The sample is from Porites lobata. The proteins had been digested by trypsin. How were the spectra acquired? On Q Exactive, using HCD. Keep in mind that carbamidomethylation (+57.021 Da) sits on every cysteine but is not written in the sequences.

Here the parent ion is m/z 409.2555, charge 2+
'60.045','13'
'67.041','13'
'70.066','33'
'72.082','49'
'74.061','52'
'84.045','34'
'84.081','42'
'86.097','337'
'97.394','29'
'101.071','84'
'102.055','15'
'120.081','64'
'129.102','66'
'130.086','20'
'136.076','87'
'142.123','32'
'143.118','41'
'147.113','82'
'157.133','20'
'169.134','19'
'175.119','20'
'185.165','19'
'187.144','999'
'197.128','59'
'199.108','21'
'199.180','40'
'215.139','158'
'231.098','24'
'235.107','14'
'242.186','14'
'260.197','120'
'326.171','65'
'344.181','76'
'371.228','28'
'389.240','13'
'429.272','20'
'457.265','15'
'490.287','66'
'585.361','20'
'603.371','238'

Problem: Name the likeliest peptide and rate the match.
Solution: TILTEIK
Match confidence: 98%

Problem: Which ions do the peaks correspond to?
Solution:
147.113 → y1
260.197 → y2
389.240 → y3
490.287 → y4
603.371 → y5
215.139 → b2
429.272 → b4
129.102 → y1-H2O
130.086 → y1-NH3
242.186 → y2-H2O
371.228 → y3-H2O
585.361 → y5-H2O
197.128 → b2-H2O
74.061 → a1
187.144 → a2
231.098 → internal TE
326.171 → internal LTE-H2O
344.181 → internal LTE
457.265 → internal ILTE
84.045 → imm(E-H2O)
84.081 → imm(K-NH3)
86.097 → imm(L/I)
102.055 → imm(E)

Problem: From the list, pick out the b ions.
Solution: b2 and b4.

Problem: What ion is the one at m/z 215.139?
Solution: m/z 215.139 = b2; the first 2 residues (TI), charge 1+.

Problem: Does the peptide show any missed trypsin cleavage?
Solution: Zero missed sites.